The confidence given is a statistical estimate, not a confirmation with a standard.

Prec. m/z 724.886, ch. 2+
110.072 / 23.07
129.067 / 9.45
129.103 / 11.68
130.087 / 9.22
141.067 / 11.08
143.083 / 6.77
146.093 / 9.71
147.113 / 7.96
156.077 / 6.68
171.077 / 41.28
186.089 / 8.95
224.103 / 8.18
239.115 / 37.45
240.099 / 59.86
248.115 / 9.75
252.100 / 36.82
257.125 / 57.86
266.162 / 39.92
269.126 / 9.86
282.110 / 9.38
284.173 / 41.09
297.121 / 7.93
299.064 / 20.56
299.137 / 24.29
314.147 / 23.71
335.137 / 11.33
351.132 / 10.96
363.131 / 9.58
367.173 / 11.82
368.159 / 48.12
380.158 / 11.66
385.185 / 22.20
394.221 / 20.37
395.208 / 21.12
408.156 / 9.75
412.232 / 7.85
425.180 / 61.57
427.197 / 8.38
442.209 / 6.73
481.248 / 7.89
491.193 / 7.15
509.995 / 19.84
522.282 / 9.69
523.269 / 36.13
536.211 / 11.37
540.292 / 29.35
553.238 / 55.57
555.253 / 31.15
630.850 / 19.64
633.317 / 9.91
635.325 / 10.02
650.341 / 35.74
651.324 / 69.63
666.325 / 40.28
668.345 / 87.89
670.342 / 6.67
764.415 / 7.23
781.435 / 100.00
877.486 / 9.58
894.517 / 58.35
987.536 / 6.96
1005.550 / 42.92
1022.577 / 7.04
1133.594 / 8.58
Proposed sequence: (ac)-QQQQLIQQQHK (confidence 0.50); or (ac)-QQQQLLQQQHK (confidence 0.50)
Precursor neutral mass: 1447.757 Da
Peak labels for the first candidate:
ion	m/z
imm H	110.072
y1-H2O	129.103
y1-NH3	130.087
a1	143.083
y1	147.113
b1	171.077
int QQ	257.125
y2-H2O	266.162
b2-NH3	282.110
y2	284.173
b2	299.137
int QQQ	385.185
y3-H2O	394.221
y3-NH3	395.208
y3	412.232
b3	427.197
y4-H2O	522.282
y4-NH3	523.269
y4	540.292
b4	555.253
y5-NH3	651.324
b5	668.345
y6-NH3	764.415
y7-NH3	877.486
y7	894.517
y8-NH3	1005.550
y8	1022.577

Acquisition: Species: Homo sapiens. Digestion: trypsin. Fragmentation was done with HCD.